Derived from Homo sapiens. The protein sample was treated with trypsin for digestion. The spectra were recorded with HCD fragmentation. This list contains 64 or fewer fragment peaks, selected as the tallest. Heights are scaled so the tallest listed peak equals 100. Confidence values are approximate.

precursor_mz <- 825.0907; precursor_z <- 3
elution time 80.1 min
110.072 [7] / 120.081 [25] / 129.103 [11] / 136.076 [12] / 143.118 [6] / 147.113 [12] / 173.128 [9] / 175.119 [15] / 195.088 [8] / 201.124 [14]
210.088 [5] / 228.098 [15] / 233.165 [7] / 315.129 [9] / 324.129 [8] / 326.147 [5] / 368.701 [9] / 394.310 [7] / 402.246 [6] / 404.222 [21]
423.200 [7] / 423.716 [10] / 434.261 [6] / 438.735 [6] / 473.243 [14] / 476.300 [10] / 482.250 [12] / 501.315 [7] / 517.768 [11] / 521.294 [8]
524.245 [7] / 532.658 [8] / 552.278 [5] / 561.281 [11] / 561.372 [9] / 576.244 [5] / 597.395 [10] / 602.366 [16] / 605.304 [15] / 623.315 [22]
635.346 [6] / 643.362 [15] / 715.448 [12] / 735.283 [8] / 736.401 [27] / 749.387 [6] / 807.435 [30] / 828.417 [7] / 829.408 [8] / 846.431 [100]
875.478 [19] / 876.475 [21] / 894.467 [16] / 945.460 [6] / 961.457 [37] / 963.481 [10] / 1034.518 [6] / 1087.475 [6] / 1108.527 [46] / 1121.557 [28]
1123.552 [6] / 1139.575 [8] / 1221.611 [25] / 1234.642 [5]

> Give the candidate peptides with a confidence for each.
GHEVTVLASSASILFDPN[Deamidated]DASTLK
ID confidence: 0.99

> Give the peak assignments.
147.113 [y1], 846.431 [y8], 423.716 [y8^2], 961.457 [y9], 1108.527 [y10], 1221.611 [y11], 195.088 [b2], 324.129 [b3], 423.200 [b4], 524.245 [b5], 623.315 [b6], 736.401 [b7], 368.701 [b7^2], 807.435 [b8], 404.222 [b8^2], 894.467 [b9], 1139.575 [b12], 129.103 [y1-H2O], 828.417 [y8-H2O], 829.408 [y8-NH3], 605.304 [b6-H2O], 438.735 [b9-H2O^2], 963.481 [b10-H2O], 482.250 [b10-H2O^2], 1034.518 [b11-H2O], 517.768 [b11-H2O^2], 1121.557 [b12-H2O], 561.281 [b12-H2O^2], 1234.642 [b13-H2O], 173.128 [int VT-CO], 201.124 [int VT], 473.243 [int LFDP], 110.072 [imm. H], 120.081 [imm. F]

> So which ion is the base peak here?
For m/z 846.431, the assignment is y8: the last 8 residues (PNDASTLK), charge 1+.

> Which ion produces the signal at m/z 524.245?
For m/z 524.245, the assignment is b5: the first 5 residues (GHEVT), charge 1+.

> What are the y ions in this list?
y1, y8, y9, y10 and y11.